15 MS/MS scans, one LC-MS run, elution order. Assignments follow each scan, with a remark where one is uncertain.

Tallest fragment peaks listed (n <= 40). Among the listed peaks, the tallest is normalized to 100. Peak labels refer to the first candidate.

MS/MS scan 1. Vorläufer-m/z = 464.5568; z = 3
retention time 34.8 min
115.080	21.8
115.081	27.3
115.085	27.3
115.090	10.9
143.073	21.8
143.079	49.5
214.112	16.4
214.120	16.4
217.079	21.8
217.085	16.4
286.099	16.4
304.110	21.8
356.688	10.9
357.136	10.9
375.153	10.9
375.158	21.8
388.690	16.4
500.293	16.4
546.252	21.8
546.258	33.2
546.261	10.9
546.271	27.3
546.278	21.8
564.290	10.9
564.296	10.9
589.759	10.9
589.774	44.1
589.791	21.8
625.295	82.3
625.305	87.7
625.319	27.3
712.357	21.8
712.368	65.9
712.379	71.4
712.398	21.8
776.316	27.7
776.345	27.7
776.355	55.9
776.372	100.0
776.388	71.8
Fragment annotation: 776.37 -> y6; 625.30 -> y11++; 712.37 -> y6-CH4SO; 143.08 -> b2; 589.77 -> y10++; 115.09 -> a2; 546.28 -> y4-H2O; 214.12 -> b3; 388.69 -> y6++; 500.29 -> y4-CH4SO; 356.69 -> y6-CH4SO++; 375.15 -> int(ASSE); 546.26 -> y9++; 564.29 -> y4
Top hit: AAASSEVPDM[Oxidation]NKR
Assignment confidence: moderate, 80%
Close rivals: something else (very weak, 20%)
Precursor neutral mass: 1390.649 Da

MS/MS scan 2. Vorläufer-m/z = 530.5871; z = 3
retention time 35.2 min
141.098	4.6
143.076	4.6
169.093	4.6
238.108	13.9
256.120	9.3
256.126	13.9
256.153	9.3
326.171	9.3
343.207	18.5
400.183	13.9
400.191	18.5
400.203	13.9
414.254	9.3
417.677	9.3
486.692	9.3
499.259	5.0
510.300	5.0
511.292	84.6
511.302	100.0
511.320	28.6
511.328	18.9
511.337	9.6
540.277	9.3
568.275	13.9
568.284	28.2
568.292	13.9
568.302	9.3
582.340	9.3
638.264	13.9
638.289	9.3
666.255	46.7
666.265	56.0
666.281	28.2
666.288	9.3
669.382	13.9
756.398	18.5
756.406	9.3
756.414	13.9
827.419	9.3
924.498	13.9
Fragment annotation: 511.30 -> y5; 666.27 -> b6; 568.28 -> b6-H3PO4; 343.21 -> y3; 400.19 -> b4-H3PO4; 756.40 -> y8; 638.26 -> a6; 924.50 -> y10; 256.15 -> y5++; 417.68 -> b8++; 582.34 -> y6
Top hit: RSSS[Phospho]PAPASSAPAPAR
Assignment confidence: weak, 60%
Close rivals: RSS[Phospho]SPAPASSAPAPAR (very weak, 15%); RS[Phospho]SSPAPASSAPAPAR (very weak, 10%)
The peaks do not settle the modification site.
Precursor neutral mass: 1588.739 Da

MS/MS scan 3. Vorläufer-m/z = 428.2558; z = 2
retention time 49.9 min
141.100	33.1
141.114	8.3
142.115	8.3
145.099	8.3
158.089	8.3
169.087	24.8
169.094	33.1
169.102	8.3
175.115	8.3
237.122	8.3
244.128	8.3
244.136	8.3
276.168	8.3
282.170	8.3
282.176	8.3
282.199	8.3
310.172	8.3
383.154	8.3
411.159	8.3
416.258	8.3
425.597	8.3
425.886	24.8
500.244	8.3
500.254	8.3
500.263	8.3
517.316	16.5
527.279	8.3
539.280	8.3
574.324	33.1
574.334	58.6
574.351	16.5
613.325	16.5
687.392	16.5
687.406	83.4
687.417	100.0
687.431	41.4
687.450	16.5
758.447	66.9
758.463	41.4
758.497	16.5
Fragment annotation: 687.42 -> y6; 758.45 -> y7; 574.33 -> y5; 141.10 -> a2; 169.09 -> b2; 517.32 -> y4; 276.17 -> y2
Top hit: PALGQLTR
Assignment confidence: very strong, 99%
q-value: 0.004; Protein match: Large ribosomal subunit protein uL2c (rpl2, Q8HTL2); Protein positions: 255-262; Precursor neutral mass: 854.497 Da

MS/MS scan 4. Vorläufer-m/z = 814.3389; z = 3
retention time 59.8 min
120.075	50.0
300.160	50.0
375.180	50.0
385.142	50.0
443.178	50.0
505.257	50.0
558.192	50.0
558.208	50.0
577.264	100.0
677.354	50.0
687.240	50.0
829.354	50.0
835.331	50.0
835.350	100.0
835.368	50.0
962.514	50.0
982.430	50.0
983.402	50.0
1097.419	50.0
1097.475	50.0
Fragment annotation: 577.26 -> y5; 835.35 -> y7; 300.16 -> b3; 558.21 -> int(PTEDD); 982.43 -> y8; 1097.42 -> y9
Top hit: ADIPTEDDEAASEDFEESDAER
Assignment confidence: weak, 60%
Close rivals: something else (weak, 40%)
Precursor neutral mass: 2439.995 Da

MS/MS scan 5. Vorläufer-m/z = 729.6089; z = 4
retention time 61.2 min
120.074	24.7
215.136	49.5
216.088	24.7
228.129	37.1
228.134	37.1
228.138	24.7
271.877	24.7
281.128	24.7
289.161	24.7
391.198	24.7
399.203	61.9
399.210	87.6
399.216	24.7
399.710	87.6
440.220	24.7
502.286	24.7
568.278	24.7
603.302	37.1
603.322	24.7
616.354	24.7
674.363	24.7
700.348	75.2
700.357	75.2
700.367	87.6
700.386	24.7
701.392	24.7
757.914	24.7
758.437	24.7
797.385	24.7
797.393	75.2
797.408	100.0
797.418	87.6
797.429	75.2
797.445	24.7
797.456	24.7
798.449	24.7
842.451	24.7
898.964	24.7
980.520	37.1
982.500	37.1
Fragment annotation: 797.41 -> y7; 797.42 -> b10; 700.35 -> y6; 399.20 -> y7++; 603.30 -> y5; 982.50 -> y10
Top hit: GGPGGSILSAGPERPAS[Phospho]PYTGGAPPYGHAR isolated at M+1
Assignment confidence: very weak, 30%
Close rivals: GGPGGSILS[Phospho]AGPERPASPYTGGAPPYGHAR isolated at M+1 (very weak, 10%); GGPGGS[Phospho]ILSAGPERPASPYTGGAPPYGHAR isolated at M+1 (very weak, 10%); GGPGGSILSAGPERPASPY[Phospho]TGGAPPYGHAR isolated at M+1 (very weak, 5%); something else (weak, 45%)
The peaks do not settle the modification site.
Precursor neutral mass: 2914.406 Da (M+1 peak)

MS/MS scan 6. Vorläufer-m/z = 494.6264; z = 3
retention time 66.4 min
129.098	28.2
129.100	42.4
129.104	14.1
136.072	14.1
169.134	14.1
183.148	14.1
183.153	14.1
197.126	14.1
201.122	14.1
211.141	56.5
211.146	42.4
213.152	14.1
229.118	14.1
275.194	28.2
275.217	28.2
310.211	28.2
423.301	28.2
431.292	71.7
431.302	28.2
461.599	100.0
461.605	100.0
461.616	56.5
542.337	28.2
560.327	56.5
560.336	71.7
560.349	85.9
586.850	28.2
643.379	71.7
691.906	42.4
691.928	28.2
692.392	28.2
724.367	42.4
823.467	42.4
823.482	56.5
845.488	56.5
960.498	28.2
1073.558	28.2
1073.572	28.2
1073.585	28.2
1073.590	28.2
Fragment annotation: 461.61 -> y13+++; 560.34 -> y5; 643.38 -> y12++; 845.49 -> y8; 691.91 -> y13++; 823.47 -> b8; 310.21 -> b3; 423.30 -> int(PLVL); 431.30 -> y4; 542.34 -> y5-H2O; 960.50 -> y9; 1073.59 -> y10; 129.10 -> y1-H2O; 169.13 -> a2; 197.13 -> b2
Top hit: VPLVLDDAVEGVKK
Assignment confidence: very strong, 99%
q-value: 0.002; Protein match: Large ribosomal subunit protein uL4 C-terminal domain-containing protein (CHLRE_09g397697v5, A8J0I0); Protein positions: 150-163; Precursor neutral mass: 1480.857 Da

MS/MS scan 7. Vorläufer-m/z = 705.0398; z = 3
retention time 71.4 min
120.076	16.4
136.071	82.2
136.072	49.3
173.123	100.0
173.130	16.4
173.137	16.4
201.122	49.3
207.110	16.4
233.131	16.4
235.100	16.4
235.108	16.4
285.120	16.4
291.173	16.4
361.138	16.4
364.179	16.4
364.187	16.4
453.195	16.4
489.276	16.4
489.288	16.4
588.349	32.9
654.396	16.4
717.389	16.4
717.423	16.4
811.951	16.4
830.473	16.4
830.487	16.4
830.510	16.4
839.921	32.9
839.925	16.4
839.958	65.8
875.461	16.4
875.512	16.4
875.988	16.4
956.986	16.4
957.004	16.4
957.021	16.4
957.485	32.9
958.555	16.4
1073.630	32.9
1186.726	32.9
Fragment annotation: 839.96 -> y15++; 201.12 -> b2; 588.35 -> y5; 957.49 -> y17++ 13C; 173.13 -> a2; 364.19 -> b3; 489.28 -> y4; 717.39 -> y6; 830.47 -> y7; 875.46 -> y16++; 956.99 -> y17++; 958.56 -> y8
Top hit: SLYAGTNGYLDKLEVSQVR
Assignment confidence: strong, 90%
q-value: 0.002; Protein match: ATP synthase subunit alpha, chloroplastic (atpA, P26526); Protein positions: 437-455; Precursor neutral mass: 2112.098 Da

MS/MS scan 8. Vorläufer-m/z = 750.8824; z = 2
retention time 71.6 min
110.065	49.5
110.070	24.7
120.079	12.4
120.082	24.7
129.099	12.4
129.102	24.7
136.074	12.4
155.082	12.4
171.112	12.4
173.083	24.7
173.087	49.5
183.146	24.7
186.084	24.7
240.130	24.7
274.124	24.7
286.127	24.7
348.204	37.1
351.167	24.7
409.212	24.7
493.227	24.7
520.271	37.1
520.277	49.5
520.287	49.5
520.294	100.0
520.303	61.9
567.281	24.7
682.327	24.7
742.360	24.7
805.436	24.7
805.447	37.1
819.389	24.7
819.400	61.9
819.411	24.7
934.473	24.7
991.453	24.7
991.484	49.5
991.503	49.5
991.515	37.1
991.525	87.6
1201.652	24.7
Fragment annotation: 520.29 -> y5; 991.48 -> y10; 110.07 -> imm(H); 567.28 -> b7; 742.36 -> p-NH3++; 805.44 -> y8; 934.47 -> y9; 155.08 -> y2-H2O
Top hit: ANGGPLGEGLDPLHPG
Assignment confidence: strong, 90%
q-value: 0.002; Precursor neutral mass: 1499.750 Da

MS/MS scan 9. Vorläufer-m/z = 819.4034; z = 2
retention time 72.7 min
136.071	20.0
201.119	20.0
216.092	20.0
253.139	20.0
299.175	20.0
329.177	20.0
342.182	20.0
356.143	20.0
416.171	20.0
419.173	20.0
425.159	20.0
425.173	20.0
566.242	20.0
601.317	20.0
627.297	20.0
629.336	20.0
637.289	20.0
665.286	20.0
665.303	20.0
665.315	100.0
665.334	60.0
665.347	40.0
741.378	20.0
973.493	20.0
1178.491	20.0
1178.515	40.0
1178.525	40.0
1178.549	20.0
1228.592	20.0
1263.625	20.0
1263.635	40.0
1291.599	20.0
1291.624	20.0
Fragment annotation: 1178.52 -> b10; 329.18 -> y3-H2O; 419.17 -> b3; 566.24 -> b4; 601.32 -> y6-NH3; 627.30 -> int(PEESAI); 637.29 -> b11-H2O++; 665.30 -> b5; 973.49 -> y9; 1291.60 -> b11
Top hit: RM[Oxidation]DFVPEESAINTL
Assignment confidence: strong, 85%
Close rivals: something else (very weak, 15%)
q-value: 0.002; Protein match: Uncharacterized protein (CHLRE_12g498250v5, A8JGK1); Protein positions: 81-94; Precursor neutral mass: 1636.792 Da

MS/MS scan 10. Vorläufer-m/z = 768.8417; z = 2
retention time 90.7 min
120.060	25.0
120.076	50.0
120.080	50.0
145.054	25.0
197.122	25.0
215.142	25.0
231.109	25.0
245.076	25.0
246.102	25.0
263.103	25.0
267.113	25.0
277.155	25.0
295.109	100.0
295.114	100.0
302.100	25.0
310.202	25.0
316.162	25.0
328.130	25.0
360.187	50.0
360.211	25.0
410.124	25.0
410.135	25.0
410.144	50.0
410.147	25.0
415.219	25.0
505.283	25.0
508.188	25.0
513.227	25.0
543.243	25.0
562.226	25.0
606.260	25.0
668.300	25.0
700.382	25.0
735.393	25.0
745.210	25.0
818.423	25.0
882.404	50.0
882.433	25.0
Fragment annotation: 295.11 -> b2; 120.08 -> imm(F); 882.40 -> b7; 267.11 -> a2; 302.10 -> int(DEG); 410.14 -> b3; 508.19 -> y5; 606.26 -> b5
Top hit: M[Oxidation]FDPVYLFDEGST
Assignment confidence: moderate, 75%
Close rivals: something else (very weak, 25%)
Precursor neutral mass: 1535.669 Da

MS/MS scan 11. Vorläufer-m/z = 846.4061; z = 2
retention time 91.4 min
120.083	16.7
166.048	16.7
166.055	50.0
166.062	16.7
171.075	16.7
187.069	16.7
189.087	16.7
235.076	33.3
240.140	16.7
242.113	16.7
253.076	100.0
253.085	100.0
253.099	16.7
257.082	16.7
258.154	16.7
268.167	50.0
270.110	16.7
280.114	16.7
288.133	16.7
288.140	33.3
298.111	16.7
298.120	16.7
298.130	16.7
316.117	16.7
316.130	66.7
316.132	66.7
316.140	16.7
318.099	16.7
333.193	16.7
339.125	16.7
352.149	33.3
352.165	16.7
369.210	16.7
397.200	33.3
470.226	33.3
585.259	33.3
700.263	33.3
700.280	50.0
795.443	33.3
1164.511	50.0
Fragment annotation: 253.09 -> y2; 316.13 -> b2; 166.06 -> y1; 268.17 -> int(LPG); 1164.51 -> y11; 235.08 -> y2-H2O; 352.15 -> y3; 470.23 -> int(PGLSD); 795.44 -> b7; 189.09 -> y2-CH4SO; 288.13 -> a2; 298.12 -> b2-H2O
Top hit: EWVLPGLSDDDIVSM[Oxidation]
Assignment confidence: strong, 90%
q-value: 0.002; Protein match: threonine synthase (CHLRE_10g451900v5, A8HZZ1); Protein positions: 121-135; Precursor neutral mass: 1690.798 Da

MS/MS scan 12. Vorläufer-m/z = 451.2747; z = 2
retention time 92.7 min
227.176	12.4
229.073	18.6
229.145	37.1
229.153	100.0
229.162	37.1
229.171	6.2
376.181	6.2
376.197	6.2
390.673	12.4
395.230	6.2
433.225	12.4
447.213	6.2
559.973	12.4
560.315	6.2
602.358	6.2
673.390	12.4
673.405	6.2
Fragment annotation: 229.15 -> y2; 227.18 -> b2; 673.39 -> b6; 602.36 -> b5
Top hit: ILFEVAPL
Assignment confidence: moderate, 65%
Close rivals: something else (very weak, 35%)
Precursor neutral mass: 900.535 Da

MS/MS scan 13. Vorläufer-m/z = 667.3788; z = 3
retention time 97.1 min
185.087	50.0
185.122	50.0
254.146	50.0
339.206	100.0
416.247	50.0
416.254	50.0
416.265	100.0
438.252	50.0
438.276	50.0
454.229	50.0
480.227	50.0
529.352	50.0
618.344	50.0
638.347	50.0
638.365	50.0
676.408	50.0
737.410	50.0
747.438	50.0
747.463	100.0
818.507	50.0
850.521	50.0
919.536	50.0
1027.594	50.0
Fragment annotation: 416.27 -> y4; 747.46 -> y7; 454.23 -> int(LDPQ); 529.35 -> y5; 638.35 -> b6; 676.41 -> y6; 737.41 -> b7; 919.54 -> y9
Top hit: ALDPQIVISGSTAAFLAIGR
Assignment confidence: strong, 90%
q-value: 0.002; Protein match: Photosystem I reaction center subunit V, chloroplastic (PSAG, P14224); Protein positions: 31-50; Precursor neutral mass: 1999.115 Da

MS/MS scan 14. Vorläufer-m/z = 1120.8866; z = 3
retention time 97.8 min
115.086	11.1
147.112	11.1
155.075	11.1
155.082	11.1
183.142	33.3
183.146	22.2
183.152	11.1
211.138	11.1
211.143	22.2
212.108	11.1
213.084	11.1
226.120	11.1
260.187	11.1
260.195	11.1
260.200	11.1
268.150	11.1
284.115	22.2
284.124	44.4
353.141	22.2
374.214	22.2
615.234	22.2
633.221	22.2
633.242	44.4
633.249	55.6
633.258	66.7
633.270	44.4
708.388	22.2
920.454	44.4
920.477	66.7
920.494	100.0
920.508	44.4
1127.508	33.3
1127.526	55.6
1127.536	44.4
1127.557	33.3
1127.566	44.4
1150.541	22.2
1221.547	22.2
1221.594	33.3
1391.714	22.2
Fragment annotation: 920.48 -> y8; 1127.54 -> b12; 708.39 -> y6; 1150.54 -> y10; 1221.55 -> y11; 147.11 -> y1; 260.20 -> y2
Top hit: GGPAGEGLDPLYPGESFDPLGLADDPDTFAELK
Assignment confidence: weak, 60%
Close rivals: something else (weak, 40%)
Precursor neutral mass: 3359.638 Da

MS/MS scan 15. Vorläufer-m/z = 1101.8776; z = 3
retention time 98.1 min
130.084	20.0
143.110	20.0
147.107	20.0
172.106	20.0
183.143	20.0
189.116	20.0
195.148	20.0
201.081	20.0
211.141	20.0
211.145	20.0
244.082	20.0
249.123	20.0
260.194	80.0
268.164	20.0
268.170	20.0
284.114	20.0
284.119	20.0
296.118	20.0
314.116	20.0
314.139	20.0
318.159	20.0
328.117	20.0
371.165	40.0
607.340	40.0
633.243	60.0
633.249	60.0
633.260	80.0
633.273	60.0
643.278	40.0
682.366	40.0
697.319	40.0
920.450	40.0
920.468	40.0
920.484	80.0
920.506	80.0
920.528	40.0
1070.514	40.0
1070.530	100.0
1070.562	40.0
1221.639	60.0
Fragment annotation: 260.19 -> y2; 607.34 -> y5; 697.32 -> b8; 920.47 -> y8; 1070.51 -> b11; 130.08 -> y1-NH3
Top hit: GPAGEGLDPLYPGESFDPLGLADDPDTFAELK
Assignment confidence: weak, 60%
Close rivals: something else (weak, 40%)
Precursor neutral mass: 3302.611 Da

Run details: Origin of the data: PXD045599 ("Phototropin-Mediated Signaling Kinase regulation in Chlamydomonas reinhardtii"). The sample is from Chlamydomonas reinhardtii. Digest: trypsin. The mass spectrometer used for acquisition was TripleTOF 5600.